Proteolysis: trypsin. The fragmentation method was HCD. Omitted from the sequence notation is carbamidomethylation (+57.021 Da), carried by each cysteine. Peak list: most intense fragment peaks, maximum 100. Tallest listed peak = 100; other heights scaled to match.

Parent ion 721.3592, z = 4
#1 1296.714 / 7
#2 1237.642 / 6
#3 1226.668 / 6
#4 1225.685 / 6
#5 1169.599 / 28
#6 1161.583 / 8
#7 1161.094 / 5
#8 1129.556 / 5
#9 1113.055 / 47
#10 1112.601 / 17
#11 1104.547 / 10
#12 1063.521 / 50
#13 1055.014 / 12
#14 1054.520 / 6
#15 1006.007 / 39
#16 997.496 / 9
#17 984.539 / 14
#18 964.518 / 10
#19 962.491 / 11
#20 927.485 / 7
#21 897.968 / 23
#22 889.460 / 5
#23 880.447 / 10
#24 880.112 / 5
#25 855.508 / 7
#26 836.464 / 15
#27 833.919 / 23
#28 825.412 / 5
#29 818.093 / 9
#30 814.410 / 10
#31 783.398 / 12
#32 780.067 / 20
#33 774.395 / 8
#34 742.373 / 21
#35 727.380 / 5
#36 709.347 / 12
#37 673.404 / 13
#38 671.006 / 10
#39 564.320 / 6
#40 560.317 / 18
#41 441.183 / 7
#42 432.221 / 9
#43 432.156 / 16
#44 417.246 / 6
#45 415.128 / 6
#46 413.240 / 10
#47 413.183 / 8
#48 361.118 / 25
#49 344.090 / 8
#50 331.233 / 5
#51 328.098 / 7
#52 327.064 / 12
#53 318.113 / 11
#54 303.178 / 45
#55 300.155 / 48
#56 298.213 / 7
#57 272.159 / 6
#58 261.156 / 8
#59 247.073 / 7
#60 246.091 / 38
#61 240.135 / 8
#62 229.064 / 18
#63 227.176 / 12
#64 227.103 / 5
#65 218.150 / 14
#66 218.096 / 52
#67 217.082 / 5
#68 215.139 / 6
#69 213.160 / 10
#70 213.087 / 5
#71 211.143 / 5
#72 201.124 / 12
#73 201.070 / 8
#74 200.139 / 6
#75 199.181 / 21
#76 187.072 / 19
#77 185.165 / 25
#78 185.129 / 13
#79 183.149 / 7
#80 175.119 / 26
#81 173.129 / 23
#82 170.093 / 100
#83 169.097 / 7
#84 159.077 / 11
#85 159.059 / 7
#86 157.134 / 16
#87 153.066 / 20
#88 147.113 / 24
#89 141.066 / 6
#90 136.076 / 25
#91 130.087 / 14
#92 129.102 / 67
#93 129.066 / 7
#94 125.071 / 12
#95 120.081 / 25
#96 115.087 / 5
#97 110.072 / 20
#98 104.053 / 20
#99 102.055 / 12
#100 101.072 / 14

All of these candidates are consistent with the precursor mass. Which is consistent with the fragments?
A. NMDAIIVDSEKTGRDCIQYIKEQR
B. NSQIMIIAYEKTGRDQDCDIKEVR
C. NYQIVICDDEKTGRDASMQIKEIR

A, namely NMDAIIVDSEKTGRDCIQYIKEQR.

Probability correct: 0.99
Ions assigned: y1 (175.119); y2 (303.178); y3 (432.221); y4 (560.317); y5 (673.404); y6 (836.464); y7 (964.518); y9 (1237.642); y12^2+ (783.398); y13^2+ (833.919); y14^2+ (897.968); y15^2+ (962.491); y16^2+ (1006.007); y16^3+ (671.006); y17^2+ (1063.521); y17^3+ (709.347); y18^2+ (1113.055); y18^3+ (742.373); y19^2+ (1169.599); y19^3+ (780.067); b2 (246.091); b3 (361.118); b4 (432.156); y12-H2O^2+ (774.395); y13-NH3^2+ (825.412); y14-NH3^2+ (889.460); y16-NH3^2+ (997.496); y17-H2O^2+ (1054.520); y17-NH3^2+ (1055.014); y18-NH3^2+ (1104.547); y19-NH3^2+ (1161.094); b2-NH3 (229.064); b3-NH3 (344.090); b4-NH3 (415.128); a2 (218.096); int(TG-H2O) (141.066); int(AI-CO) (157.134); int(TG) (159.077); int(AI) (185.129); int(IV-CO) (185.165); int(DA) (187.072); int(II-CO) (199.181); int(IV) (213.160); int(SE) (217.082); int(II) (227.176); int(MD) (247.073); int(AII) (298.213); int(DAI) (300.155); int(MDA) (318.113); int(DAII) (413.240); imm Q (101.072); imm E (102.055); imm M (104.053); imm Y (136.076)